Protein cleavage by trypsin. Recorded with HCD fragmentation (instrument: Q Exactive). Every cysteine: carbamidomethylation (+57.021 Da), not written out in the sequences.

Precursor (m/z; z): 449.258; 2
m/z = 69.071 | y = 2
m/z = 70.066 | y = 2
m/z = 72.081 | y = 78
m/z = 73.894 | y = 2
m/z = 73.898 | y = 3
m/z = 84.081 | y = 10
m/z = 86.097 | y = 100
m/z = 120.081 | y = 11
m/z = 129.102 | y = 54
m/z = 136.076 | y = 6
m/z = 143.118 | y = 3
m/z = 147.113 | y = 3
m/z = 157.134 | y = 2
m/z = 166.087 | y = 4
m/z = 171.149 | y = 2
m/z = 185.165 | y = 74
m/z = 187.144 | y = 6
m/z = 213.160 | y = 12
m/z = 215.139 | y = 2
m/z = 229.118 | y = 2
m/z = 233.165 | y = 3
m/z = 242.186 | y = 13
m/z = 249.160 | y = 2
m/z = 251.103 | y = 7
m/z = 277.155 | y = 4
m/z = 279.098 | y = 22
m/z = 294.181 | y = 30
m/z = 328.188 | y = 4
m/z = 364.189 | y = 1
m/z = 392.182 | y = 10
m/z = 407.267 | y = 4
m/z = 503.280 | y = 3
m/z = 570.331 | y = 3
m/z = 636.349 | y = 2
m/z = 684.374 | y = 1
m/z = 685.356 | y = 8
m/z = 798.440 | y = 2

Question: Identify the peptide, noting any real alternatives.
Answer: VIDYIKF - 99%

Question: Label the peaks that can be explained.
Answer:
imm(L/I): 86.10
imm(V): 72.08
a2: 185.17
y2: 294.18
internal DY: 279.10
internal IK: 242.19
b2: 213.16
imm(F): 120.08
internal IDY: 392.18
imm(K-NH3): 84.08
y5: 685.36
internal DY-CO: 251.10
imm(Y): 136.08
y2-NH3: 277.16
y1: 166.09
y3: 407.27
b3: 328.19
y4: 570.33
y6: 798.44
internal ID: 229.12

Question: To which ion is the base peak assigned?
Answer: m/z 86.097 represents imm(L/I), namely the immonium ion of leucine or isoleucine.

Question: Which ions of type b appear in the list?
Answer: b2 and b3.

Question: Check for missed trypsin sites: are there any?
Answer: 1 missed: after K6.